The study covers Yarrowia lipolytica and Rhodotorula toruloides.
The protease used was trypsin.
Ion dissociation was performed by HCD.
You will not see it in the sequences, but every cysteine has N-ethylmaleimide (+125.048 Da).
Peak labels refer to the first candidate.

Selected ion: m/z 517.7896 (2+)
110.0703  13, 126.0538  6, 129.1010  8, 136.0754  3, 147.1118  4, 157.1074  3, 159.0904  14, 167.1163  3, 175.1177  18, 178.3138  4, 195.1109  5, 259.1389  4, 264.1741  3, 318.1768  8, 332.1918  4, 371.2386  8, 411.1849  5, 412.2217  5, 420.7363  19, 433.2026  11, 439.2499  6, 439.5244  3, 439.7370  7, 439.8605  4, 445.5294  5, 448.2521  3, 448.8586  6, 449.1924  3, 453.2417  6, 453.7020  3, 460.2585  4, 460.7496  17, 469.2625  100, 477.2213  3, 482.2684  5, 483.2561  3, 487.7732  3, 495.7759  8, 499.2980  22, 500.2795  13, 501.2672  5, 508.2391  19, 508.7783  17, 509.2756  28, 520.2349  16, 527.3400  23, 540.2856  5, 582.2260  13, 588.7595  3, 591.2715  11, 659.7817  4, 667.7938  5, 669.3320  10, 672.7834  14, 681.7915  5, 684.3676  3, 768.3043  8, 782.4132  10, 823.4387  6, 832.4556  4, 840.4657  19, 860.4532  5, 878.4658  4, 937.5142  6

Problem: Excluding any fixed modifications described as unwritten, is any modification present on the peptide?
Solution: Nope.

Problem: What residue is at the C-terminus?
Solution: Arginine, symbol R.

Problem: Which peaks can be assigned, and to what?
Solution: 175.12 y1 +R; 371.24 y3 +PV; 527.34 y4 +R; 264.17 y4++; 840.47 y7 +PTD; 420.74 y7++; 937.51 y8 +P; 469.26 y8++; 195.11 b2 +PP; 508.24 b5 +PTD; 860.45 b8 +RPV; 157.11 y1-H2O; 823.44 y7-NH3; 412.22 y7-NH3++; 460.26 y8-H2O++; 460.75 y8-NH3++; 167.12 a2; 508.78 precursor-H2O++; 509.28 precursor-NH3++; 411.18 internal PPTD

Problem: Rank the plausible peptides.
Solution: PPPTDRPVR 95%